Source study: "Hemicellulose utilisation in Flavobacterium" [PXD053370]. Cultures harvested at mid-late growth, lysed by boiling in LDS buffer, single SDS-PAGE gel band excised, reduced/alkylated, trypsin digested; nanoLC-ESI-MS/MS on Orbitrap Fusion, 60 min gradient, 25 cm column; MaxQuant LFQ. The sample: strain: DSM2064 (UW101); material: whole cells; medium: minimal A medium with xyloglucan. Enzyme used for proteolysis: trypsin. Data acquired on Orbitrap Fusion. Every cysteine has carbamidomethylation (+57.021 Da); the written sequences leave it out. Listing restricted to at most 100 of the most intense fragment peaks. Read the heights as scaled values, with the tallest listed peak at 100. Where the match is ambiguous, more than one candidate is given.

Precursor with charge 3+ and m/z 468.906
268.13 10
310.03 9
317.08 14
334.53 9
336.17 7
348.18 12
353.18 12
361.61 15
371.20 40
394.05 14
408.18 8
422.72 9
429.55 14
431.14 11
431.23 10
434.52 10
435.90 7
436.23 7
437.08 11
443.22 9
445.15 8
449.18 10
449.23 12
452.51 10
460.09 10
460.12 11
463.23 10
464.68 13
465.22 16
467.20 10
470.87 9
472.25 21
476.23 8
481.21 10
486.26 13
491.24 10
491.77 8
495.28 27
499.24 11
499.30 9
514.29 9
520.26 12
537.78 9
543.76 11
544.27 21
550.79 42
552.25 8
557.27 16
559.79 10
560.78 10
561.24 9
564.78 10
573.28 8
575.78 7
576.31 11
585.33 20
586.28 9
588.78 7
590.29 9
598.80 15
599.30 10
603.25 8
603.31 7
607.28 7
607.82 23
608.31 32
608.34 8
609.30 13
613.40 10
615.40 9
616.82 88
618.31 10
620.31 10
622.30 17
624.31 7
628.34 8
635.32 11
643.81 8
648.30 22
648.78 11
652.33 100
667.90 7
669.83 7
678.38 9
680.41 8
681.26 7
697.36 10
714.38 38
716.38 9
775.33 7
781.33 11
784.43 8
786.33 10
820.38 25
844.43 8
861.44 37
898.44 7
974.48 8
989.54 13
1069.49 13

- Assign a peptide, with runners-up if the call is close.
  {"TANEKFEITHSK": 0.99}

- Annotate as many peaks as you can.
  y3 371.20
y7-NH3++ 422.72
y7++ 431.23
precursor-NH3+++ 463.23
y4 472.25
y8-H2O++ 486.26
y8++ 495.28
b5 544.27
y9-H2O++ 550.79
y9++ 559.79
y5 585.33
b10++ 586.28
y10-H2O++ 607.82
y10-NH3++ 608.31
y10++ 616.82
y11-NH3++ 643.81
y11++ 652.33
y6-NH3 697.36
y6 714.38
b7 820.38
y7-NH3 844.43
y7 861.44
y8 989.54